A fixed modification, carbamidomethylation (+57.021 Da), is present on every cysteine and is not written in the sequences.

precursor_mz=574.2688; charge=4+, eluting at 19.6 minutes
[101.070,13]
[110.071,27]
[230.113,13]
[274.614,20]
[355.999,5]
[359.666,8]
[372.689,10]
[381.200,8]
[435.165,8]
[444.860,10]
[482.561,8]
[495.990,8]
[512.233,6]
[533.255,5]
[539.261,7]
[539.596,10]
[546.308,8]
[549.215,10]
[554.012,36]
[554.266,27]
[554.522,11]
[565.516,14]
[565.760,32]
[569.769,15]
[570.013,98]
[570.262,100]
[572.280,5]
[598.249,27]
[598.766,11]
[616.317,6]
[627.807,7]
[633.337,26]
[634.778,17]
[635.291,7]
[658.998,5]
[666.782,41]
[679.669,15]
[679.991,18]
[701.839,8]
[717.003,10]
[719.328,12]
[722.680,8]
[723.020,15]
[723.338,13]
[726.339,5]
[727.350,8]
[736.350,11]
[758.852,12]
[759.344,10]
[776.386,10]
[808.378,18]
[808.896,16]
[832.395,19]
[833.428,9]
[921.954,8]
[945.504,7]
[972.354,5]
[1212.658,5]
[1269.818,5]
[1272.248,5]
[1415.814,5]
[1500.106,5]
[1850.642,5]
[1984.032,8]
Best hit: QEGHNLGLLHGDM[Oxidation]DQSERNK (confident)
Calculated mass: 2293.0506 Da | Backbone bonds with an ion: 12 of 19 | Species: Homo sapiens | Neutral mass: 2293.046 Da | Stretches of unproven order: G3-H4, N5-L6, G11-D12, M13-D14, E17-K20
Ions assigned:
a1	101.070
immonium H	110.071
a2	230.113
b5-18(2+)	274.614
b7-18(2+)	359.666
y6-17(2+)	372.689
y6(2+)	381.200
b4-17	435.165
y11(3+)	444.860
y12(3+)	482.561
y8(2+)	512.233
y14(3+)	539.261
y14(3+)+i	539.596
y4	546.308
b5-17	549.215
precursor-18(4+)	569.769
precursor-17(4+)	570.013
precursor-17(4+)+i	570.262
y10(2+)	598.249
y5-17	616.317
b12-17(2+)	627.807
y5	633.337
y11(2+)	666.782
y18(3+)	679.669
b7-17	719.328
y19(3+)	722.680
y19(3+)+i	723.020
y12(2+)	723.338
b7	736.350
b14-17(2+)	758.852
y14-64(2+)	776.386
y14(2+)	808.378
b8-17	832.395
y16(2+)	921.954
b9-17	945.504

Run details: Species of origin: Homo sapiens. Proteins were digested with trypsin. Fragmented by HCD.